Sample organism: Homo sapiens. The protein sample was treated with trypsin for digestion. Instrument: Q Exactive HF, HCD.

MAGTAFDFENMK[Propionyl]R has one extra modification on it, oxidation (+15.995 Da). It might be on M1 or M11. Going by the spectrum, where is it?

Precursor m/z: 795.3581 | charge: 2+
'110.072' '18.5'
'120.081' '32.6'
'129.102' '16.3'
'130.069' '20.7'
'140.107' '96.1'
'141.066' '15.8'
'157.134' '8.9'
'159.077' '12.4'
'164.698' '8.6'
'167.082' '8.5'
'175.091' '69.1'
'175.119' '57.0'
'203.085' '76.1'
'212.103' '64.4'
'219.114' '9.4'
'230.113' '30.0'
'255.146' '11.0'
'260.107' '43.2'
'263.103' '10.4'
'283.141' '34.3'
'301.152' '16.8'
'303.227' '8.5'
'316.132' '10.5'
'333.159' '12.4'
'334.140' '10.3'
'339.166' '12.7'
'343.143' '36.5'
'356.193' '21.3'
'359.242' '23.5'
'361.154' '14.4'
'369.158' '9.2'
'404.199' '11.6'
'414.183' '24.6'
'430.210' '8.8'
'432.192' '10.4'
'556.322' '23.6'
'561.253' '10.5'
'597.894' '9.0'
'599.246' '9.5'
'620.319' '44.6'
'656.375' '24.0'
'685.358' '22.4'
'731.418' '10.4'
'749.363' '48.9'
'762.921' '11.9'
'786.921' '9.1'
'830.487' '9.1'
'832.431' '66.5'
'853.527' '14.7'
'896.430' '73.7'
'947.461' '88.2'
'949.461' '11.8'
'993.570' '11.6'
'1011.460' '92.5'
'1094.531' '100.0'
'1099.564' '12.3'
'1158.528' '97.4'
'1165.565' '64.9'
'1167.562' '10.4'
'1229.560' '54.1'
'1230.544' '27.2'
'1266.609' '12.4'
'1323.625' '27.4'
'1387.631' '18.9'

Fits M11, not M1: b2 at 203.085, y7 at 1011.460 and y8 at 1158.528. MAGTAFDFENM[Oxidation]K[Propionyl]R, with M11 as the site.

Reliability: 0.90
Explained peaks: 175.119: y1, 359.242: y2, 620.319: y4, 749.363: y5, 896.430: y6, 1011.460: y7, 1158.528: y8, 1229.560: y9, 1387.631: y11, 203.085: b2, 260.107: b3, 361.154: b4, 432.192: b5, 556.322: y4-CH4SO, 832.431: y6-CH4SO, 947.461: y7-CH4SO, 1094.531: y8-CH4SO, 1165.565: y9-CH4SO, 1266.609: y10-CH4SO, 343.143: b4-H2O, 414.183: b5-H2O, 561.253: b6-H2O, 175.091: a2, 333.159: a4, 404.199: a5, 141.066: internal GT-H2O, 159.077: internal GT, 212.103: internal AGT-H2O, 219.114: internal AF, 230.113: internal AGT, 263.103: internal FD, 301.152: internal AGTA, 334.140: internal AFD, 120.081: imm. F